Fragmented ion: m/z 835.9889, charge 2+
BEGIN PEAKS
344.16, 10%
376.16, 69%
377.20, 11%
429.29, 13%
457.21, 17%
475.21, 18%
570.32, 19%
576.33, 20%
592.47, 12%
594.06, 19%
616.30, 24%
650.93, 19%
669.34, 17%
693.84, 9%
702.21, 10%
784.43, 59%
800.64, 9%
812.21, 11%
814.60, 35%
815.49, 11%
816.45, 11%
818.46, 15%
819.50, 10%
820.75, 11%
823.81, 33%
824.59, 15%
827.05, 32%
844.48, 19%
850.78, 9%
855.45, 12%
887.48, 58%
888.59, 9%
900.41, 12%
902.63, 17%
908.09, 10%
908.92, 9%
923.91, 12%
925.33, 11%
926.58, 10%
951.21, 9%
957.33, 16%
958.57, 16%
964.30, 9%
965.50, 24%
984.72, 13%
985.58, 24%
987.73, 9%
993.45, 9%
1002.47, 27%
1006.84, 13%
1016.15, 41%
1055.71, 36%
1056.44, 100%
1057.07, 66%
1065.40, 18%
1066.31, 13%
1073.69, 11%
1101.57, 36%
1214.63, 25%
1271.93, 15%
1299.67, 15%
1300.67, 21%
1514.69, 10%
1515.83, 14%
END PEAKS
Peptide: [TMT6plex]-NLLVDAAEAGLLSR
Reliability: near certain, 99%
Chemical formula: C70[13C]4H128N19[15N]O23; Monoisotopic mass: 1669.9566 Da; Cleavages seen: 8 of 13; Protein: Synaptotagmin-11 (SYT11, Q9BT88); Measured neutral mass: 1669.963 Da; Residues the ladder does not order: A9-R14
Peak annotations: b1 344.16, a2 429.29, b2 457.21, b3 570.32, y6 616.30, b4 669.34, b5 784.43, y8 816.45, p-H2O++ 827.05, b6 855.45, y9 887.48, y9 iso1 888.59, b7 926.58, y10 1002.47, b8 1055.71, y11 1101.57, y12 1214.63

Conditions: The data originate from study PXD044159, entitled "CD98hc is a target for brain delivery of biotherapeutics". The biological source of the sample is Homo sapiens. Digested with trypsin. Mass spectrometer: Orbitrap Fusion. Fragmentation method: CID. Fragment masses are of low resolution, good to about 0.5 m/z.